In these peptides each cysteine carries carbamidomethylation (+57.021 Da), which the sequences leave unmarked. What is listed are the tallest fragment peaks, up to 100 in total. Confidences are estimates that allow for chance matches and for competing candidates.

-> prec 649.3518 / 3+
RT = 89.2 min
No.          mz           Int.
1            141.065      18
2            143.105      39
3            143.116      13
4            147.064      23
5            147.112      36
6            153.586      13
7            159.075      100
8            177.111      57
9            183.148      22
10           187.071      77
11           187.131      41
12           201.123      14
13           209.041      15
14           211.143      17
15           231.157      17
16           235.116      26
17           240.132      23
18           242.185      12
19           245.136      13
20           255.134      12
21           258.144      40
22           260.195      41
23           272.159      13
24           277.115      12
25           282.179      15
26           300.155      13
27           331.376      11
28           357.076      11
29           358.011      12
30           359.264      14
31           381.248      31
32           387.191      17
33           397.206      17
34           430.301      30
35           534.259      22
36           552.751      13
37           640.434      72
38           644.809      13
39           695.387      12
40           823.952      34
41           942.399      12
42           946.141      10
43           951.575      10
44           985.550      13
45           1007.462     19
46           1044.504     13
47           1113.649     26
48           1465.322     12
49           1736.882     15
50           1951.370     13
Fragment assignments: 147.112 = y1 +K, 260.195 = y2 +I, 359.264 = y3 +V, 430.301 = y4 +A, 640.434 = y6 +PI, 985.550 = y9 +ETD, 1113.649 = y10 +K, 695.387 = y12^2 +FE, 823.952 = y15^2 +SGL, 187.071 = b2 +DA, 300.155 = b3 +I, 387.191 = b4 +S, 242.185 = y2-H2O, 644.809 = b12-H2O^2, 159.075 = a2, 272.159 = a3, 183.148 = internal PI-CO, 201.123 = internal IS, 211.143 = internal PI, 240.132 = internal EK-H2O, 258.144 = internal EK, 277.115 = internal FE, 282.179 = internal PIA, 381.248 = internal PIAV, 397.206 = internal DPIA
Leading candidate: DAISGLFEKETDPIAVIK
Confidence: near certain
Mods: none
Formula: C88H144N20O29
Monoisotopic mass: 1945.0408 Da
Cleavages seen: 11 of 17
Order not shown by the fragments: D1-A2, G5-L6, F7-E8, E10-D12, P13-I14

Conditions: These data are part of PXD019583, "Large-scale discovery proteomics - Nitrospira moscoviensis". organism=Nitrospira moscoviensis. Experimental condition: run type: fraction series; strain: M-1; genome: NZ_CP011801.1; material: cells; medium: NOB mineral salts medium with nitrite; setting: membrane bioreactor, steady state; extract: soluble protein fraction, high pH reversed-phase fractionated; fraction: high pH fraction 4. The digest was prepared with trypsin. Spectrometer: Q Exactive.